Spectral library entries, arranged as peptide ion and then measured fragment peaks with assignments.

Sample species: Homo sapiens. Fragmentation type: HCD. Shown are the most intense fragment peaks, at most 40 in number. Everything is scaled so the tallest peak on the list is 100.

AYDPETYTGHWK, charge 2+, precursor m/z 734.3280
110.071 ... 7% (imm(H))
129.102 ... 19% (y(1)-18)
136.075 ... 40% (imm(Y))
147.112 ... 22% (y(1))
175.118 ... 16%
185.164 ... 12%
199.106 ... 12% (internal PE-28)
201.123 ... 11%
207.112 ... 69% (a(2))
227.102 ... 23% (internal PE)
228.134 ... 16%
235.106 ... 33% (b(2))
244.092 ... 7%
279.097 ... 21% (internal YD)
284.008 ... 13%
313.023 ... 62%
333.191 ... 14% (y(2))
350.133 ... 23% (b(3))
489.319 ... 12%
527.269 ... 12% (y(4))
550.761 ... 19% (y(9)-18^2)
559.766 ... 100% (y(9)^2)
578.246 ... 12%
608.276 ... 12% (y(10)-18^2)
617.284 ... 26% (y(10)^2)
628.317 ... 16% (y(5))
725.323 ... 15% (precursor-18^2)
786.337 ... 13%
791.379 ... 21% (y(6))
812.342 ... 17%
892.428 ... 38% (y(7))
899.367 ... 41%
993.508 ... 12%
1012.461 ... 17%
1021.479 ... 13% (y(8))
1100.511 ... 11% (y(9)-18)
1113.511 ... 16%
1118.521 ... 70% (y(9))
1233.548 ... 27% (y(10))
1242.542 ... 13%
Probability correct: 99%

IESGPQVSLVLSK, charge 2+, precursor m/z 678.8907
101.071 ... 12% (imm(Q))
102.056 ... 16% (imm(E))
110.072 ... 25%
115.087 ... 14%
120.081 ... 33%
129.103 ... 100% (y(1)-18)
130.087 ... 18% (y(1)-17)
136.076 ... 38%
147.113 ... 30% (y(1))
171.076 ... 12%
175.119 ... 23%
201.123 ... 12% (internal SL)
215.139 ... 82% (a(2))
226.119 ... 42% (internal PQ)
228.134 ... 13% (internal QV)
234.145 ... 35% (y(2))
240.099 ... 16%
243.134 ... 57% (b(2))
262.085 ... 13%
276.173 ... 14%
325.186 ... 12% (internal PQV)
347.230 ... 30% (y(3))
370.172 ... 13% (internal SGPQ)
391.198 ... 22%
446.297 ... 17% (y(4))
477.288 ... 17% (y(9)-17^2)
485.801 ... 43% (y(9)^2)
490.224 ... 14%
646.414 ... 62% (y(6))
718.339 ... 15%
719.338 ... 18%
745.483 ... 36% (y(7))
817.405 ... 17%
959.504 ... 12%
968.580 ... 45%
970.596 ... 23% (y(9))
1027.618 ... 16% (y(10))
1083.603 ... 13%
1094.563 ... 15%
1114.651 ... 44% (y(11))
Probability correct: 99%

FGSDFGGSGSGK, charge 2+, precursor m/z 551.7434
120.081 ... 100% (imm(F))
129.102 ... 32% (y(1)-18)
177.102 ... 18% (a(2))
204.134 ... 8% (y(2))
205.097 ... 42% (b(2))
216.134 ... 13%
291.165 ... 7% (y(3))
292.128 ... 11% (b(3))
297.191 ... 6%
315.202 ... 7%
330.950 ... 7%
346.928 ... 6%
348.189 ... 9% (y(4))
389.146 ... 8% (b(4)-18)
407.155 ... 14% (b(4))
430.931 ... 5%
435.218 ... 8% (y(5))
440.691 ... 5% (y(10)-18^2)
469.205 ... 5% (y(11)-18^2)
482.945 ... 6%
490.952 ... 5%
492.239 ... 19% (y(6))
524.958 ... 21%
526.231 ... 5%
540.787 ... 6%
541.289 ... 6%
542.738 ... 10% (precursor-18^2)
549.262 ... 80% (y(7))
571.323 ... 5%
572.319 ... 7%
687.350 ... 12%
696.330 ... 53% (y(8))
785.415 ... 10%
786.418 ... 25%
811.356 ... 25% (y(9))
884.476 ... 9%
885.484 ... 33%
898.387 ... 41% (y(10))
937.392 ... 7% (y(11)-18)
955.408 ... 57% (y(11))
Probability correct: 99%